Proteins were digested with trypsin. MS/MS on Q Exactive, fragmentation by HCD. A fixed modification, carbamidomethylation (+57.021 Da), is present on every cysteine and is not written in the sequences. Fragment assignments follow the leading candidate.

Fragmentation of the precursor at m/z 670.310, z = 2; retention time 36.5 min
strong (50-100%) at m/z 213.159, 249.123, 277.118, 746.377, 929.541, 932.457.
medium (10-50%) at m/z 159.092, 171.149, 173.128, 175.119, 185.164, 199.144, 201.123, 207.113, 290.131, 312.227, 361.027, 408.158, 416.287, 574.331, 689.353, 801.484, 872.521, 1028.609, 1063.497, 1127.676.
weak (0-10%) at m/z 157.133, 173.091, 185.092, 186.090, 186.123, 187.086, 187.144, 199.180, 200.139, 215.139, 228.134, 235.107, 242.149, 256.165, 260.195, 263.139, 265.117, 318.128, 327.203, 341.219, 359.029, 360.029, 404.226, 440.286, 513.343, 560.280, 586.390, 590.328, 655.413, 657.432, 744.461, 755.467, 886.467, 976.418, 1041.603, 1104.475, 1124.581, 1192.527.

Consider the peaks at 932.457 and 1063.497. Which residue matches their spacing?
Spacing 131.040 -> methionine (M), residue mass 131.040.

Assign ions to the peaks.
m/z 175.12: y1
m/z 404.23: y3
m/z 574.33: y5
m/z 689.35: y6
m/z 746.38: y7
m/z 932.46: y8
m/z 1063.50: y9
m/z 277.12: b2
m/z 408.16: b3
m/z 249.12: a2
m/z 242.15: internal-LQ
m/z 290.13: internal-MW-CO
m/z 318.13: internal-MW
m/z 159.09: imm W

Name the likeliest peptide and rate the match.
FEMWGDGLQTR - 0.99
Likely co-fragmented peptide: IVVVGAGSAGLGVLK, charge 2, m/z 670.42; its peaks: b2 213.16, y2 260.20, b3 312.23, y4 416.29, y6 586.39, y7 657.43, y8 744.46, y9 801.48, y10 872.52, y11 929.54, y12 1028.61, y13 1127.68